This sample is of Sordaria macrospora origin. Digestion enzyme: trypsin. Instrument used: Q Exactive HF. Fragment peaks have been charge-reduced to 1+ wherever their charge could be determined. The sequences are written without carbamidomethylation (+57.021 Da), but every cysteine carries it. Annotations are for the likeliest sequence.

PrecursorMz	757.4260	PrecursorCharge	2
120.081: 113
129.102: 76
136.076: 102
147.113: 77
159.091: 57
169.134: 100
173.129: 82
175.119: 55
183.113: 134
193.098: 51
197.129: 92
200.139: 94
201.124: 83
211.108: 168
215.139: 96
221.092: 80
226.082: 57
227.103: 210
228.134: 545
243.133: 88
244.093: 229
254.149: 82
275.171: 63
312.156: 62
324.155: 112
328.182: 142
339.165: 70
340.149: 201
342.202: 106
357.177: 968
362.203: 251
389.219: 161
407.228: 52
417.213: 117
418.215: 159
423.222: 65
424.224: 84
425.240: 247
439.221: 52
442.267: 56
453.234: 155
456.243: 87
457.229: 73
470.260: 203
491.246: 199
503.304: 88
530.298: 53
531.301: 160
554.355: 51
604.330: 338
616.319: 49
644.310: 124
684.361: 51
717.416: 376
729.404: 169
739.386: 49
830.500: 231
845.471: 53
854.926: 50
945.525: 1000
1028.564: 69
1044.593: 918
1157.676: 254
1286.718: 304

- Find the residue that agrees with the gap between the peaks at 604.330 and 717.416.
  Gap of 113.086 observed, consistent with residue mass 113.084 for leucine or isoleucine (L/I).

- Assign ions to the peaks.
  [(147.113, "y1 +K"), (275.171, "y3 +GA"), (362.203, "y4 +S"), (491.246, "y5 +E"), (604.330, "y6 +I"), (717.416, "y7 +I"), (830.500, "y8 +I"), (945.525, "y9 +D"), (1044.593, "y10 +V"), (1157.676, "y11 +L"), (1286.718, "y12 +E"), (228.134, "b2 +LN"), (357.177, "b3 +E"), (470.260, "b4 +L"), (684.361, "b6 +VD"), (129.102, "y1-H2O"), (201.124, "y2-NH3"), (211.108, "b2-NH3"), (339.165, "b3-H2O"), (340.149, "b3-NH3"), (453.234, "b4-NH3"), (200.139, "a2"), (442.267, "a4"), (215.139, "internal EL-CO"), (226.082, "internal NE-H2O"), (243.133, "internal EL"), (244.093, "internal NE"), (342.202, "internal ELV"), (456.243, "internal NELV"), (457.229, "internal ELVD")]

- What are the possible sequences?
  LNELVDIIIESGAK (confidence 0.99)